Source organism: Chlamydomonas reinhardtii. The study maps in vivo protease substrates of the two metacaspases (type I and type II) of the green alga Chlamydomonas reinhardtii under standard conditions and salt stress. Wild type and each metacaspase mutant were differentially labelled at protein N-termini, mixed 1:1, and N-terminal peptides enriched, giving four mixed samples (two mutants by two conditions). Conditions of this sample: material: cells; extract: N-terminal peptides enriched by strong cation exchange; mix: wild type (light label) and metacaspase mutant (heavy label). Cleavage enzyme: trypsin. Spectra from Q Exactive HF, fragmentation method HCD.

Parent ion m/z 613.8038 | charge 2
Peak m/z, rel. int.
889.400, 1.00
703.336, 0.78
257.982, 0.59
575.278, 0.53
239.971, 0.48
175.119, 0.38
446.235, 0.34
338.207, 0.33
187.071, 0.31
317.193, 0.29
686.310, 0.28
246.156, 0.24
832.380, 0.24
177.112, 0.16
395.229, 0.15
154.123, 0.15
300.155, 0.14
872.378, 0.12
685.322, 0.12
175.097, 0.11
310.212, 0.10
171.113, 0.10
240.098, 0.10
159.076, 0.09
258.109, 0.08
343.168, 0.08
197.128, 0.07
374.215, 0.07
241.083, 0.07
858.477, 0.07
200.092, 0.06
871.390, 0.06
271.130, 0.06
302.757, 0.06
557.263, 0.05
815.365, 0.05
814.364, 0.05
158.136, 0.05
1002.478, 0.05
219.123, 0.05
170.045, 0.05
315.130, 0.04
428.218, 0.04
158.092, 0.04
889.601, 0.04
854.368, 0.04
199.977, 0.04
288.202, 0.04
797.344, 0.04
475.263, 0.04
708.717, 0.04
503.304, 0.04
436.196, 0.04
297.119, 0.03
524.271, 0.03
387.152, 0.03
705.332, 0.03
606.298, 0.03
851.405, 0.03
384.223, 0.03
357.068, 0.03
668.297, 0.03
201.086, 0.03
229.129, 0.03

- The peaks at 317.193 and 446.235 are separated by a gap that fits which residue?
  For a gap of 129.042, the match is glutamate (E), with residue mass 129.043.

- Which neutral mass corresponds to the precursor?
  1225.593 Da, which is the difference m/z − 1.00728 multiplied by 2.

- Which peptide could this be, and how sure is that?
  - (pyro)-QLLGEQEEAAR (99%)

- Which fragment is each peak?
  y1-NH3+ 158.092
internal GE-CO 159.076
internal LG 171.113
y1+ 175.119
internal GE 187.071
a2+ 197.128
internal EA 201.086
y2-NH3+ 229.129
internal EQ-H2O 240.098
y2+ 246.156
internal EQ 258.109
internal GEQ-H2O 297.119
internal LGE 300.155
a3+ 310.212
internal GEQ 315.130
y3+ 317.193
b3+ 338.207
y6-H2O++ 343.168
internal EQE 387.152
b4+ 395.229
y8-H2O++ 436.196
y4+ 446.235
b5+ 524.271
y5-H2O+ 557.263
y5+ 575.278
y6-H2O+ 685.322
y6-NH3+ 686.310
y6+ 703.336
y7-H2O+ 814.364
y7-H2O+ isotope 815.365
y7+ 832.380
y8-H2O+ 871.390
y8-NH3+ 872.378
y8+ 889.400
y9+ 1002.478

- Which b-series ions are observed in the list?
  b3, b4 and b5.

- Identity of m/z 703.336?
  Peak at m/z 703.336, assigned y6+: the last 6 residues (QEEAAR), charge 1+.

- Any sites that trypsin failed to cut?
  Zero.

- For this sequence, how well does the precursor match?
  Theoretical m/z 613.8042; mass error -0.7 ppm.